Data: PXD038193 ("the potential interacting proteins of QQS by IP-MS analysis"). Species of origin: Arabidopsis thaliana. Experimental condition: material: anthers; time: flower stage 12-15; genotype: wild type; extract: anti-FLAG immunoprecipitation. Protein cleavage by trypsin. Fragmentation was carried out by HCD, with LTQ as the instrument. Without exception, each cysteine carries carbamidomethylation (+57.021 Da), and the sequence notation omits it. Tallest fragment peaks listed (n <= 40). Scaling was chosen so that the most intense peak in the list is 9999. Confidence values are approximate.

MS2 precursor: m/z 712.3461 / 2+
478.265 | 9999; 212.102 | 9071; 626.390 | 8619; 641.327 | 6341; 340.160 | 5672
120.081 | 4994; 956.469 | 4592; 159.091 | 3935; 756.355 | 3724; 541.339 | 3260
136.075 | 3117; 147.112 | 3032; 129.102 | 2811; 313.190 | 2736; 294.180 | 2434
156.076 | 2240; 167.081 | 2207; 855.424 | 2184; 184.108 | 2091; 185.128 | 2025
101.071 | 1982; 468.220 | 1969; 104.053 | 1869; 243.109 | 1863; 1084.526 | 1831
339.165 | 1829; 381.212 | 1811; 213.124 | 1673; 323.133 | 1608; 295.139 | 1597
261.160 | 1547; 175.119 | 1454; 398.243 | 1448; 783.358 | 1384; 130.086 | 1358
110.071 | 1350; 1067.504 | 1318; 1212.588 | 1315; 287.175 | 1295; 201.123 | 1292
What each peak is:
147.112 → y1
294.180 → y2
381.212 → y3
478.265 → y4
641.327 → y5
756.355 → y6
855.424 → y7
956.469 → y8
1084.526 → y9
1212.588 → y10
212.102 → b2
340.160 → b3
468.220 → b4
783.358 → b7
129.102 → y1-H2O
130.086 → y1-NH3
1067.504 → y9-NH3
323.133 → b3-NH3
184.108 → a2
201.123 → internal-TV
243.109 → internal-NQ
101.071 → immonium Q
120.081 → immonium F
136.075 → immonium Y
Best match: PNQQTVDYPSFK, firm, 99%
Elemental formula: C64H94N16O21; Theoretical neutral mass: 1422.6779 Da; Precursor mass error: -0.2 ppm; Matched intensity: 67%; Bonds covered: 10 of 11; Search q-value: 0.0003; Termini: one end was not made by the enzyme